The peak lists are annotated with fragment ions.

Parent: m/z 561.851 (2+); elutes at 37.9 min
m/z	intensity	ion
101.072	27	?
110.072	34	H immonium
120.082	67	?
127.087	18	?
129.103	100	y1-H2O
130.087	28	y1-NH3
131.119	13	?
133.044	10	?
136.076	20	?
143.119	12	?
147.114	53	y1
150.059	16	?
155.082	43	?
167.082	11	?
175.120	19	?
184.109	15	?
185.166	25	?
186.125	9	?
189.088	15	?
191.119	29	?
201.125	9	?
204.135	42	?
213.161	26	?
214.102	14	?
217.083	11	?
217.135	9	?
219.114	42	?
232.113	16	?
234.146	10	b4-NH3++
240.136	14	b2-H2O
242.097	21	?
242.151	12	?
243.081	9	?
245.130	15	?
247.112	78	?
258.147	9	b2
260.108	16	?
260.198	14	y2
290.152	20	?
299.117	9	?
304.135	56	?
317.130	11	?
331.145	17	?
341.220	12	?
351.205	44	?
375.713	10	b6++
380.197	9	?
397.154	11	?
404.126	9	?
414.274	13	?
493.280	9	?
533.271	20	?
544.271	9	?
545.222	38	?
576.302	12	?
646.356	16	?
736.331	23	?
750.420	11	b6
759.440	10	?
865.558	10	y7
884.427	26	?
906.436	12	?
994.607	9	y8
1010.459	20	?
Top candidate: KEIIEHIIK
Estimated probability: 0.90
Competing matches: none found
Elemental formula: C52H91N13O14; Theoretical neutral mass: 1121.6808 Da; Cleavages seen: 5 of 8; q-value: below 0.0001
Probable second peptide in the scan: FAAVC[+57.0215]GGEVSK (2+), giving b2 219.114, b3 290.152, y6 576.302, y7 736.331, y9 906.436

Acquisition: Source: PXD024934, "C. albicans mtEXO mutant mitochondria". The sample was sourced from Candida albicans. Proteolysis: trypsin. Measured on LTQ Orbitrap Elite (HCD).